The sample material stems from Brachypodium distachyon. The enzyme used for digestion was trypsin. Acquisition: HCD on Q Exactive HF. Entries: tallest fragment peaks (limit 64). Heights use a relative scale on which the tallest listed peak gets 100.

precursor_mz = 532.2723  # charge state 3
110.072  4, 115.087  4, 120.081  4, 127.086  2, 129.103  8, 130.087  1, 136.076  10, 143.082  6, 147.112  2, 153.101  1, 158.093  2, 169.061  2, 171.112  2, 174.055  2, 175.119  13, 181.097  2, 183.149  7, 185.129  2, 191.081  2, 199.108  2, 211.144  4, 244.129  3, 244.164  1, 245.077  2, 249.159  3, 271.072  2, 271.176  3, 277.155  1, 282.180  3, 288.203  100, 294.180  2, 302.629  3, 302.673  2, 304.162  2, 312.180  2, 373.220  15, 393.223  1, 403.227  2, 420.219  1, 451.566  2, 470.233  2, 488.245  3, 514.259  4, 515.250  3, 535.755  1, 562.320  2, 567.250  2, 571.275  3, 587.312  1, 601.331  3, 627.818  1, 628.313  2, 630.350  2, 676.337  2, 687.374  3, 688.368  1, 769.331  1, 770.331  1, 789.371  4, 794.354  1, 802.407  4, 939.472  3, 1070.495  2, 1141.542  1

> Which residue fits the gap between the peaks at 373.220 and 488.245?
Spacing 115.025 -> aspartate (D), residue mass 115.027.

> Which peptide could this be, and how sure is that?
AATPLAMGSGHIDPTR
Posterior probability: 0.99
Lower-ranked matches: n/a

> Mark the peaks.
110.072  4 [immonium H], 115.087  4 [a2], 120.081  4 [?], 127.086  2 [?], 129.103  8 [?], 130.087  1 [?], 136.076  10 [?], 143.082  6 [b2], 147.112  2 [?], 153.101  1 [?], 158.093  2 [y1-NH3], 169.061  2 [?], 171.112  2 [?], 174.055  2 [?], 175.119  13 [y1], 181.097  2 [?], 183.149  7 [?], 185.129  2 [?], 191.081  2 [?], 199.108  2 [?], 211.144  4 [?], 244.129  3 [b3], 244.164  1 [?], 245.077  2 [?], 249.159  3 [?], 271.072  2 [?], 271.176  3 [?], 277.155  1 [?], 282.180  3 [int. PLA], 288.203  100 [?], 294.180  2 [?], 302.629  3 [?], 302.673  2 [?], 304.162  2 [?], 312.180  2 [?], 373.220  15 [y3], 393.223  1 [?], 403.227  2 [?], 420.219  1 [?], 451.566  2 [?], 470.233  2 [y9(2+)], 488.245  3 [y4], 514.259  4 [?], 515.250  3 [?], 535.755  1 [y10(2+)], 562.320  2 [?], 567.250  2 [?], 571.275  3 [y11(2+)], 587.312  1 [?], 601.331  3 [y5], 627.818  1 [y12(2+)], 628.313  2 [?], 630.350  2 [?], 676.337  2 [y13(2+)], 687.374  3 [?], 688.368  1 [?], 769.331  1 [?], 770.331  1 [?], 789.371  4 [?], 794.354  1 [?], 802.407  4 [?], 939.472  3 [y9], 1070.495  2 [y10], 1141.542  1 [y11]

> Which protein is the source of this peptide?
Subtilisin-like protease (LOC100823367, A0A2K2DA75), residues 608 to 623.

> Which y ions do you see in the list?
y1, y3, y4, y5, y9, y10, y11, y12 and y13.

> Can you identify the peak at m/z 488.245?
Identity of m/z 488.245: y4 - the last 4 residues (DPTR), charge 1+.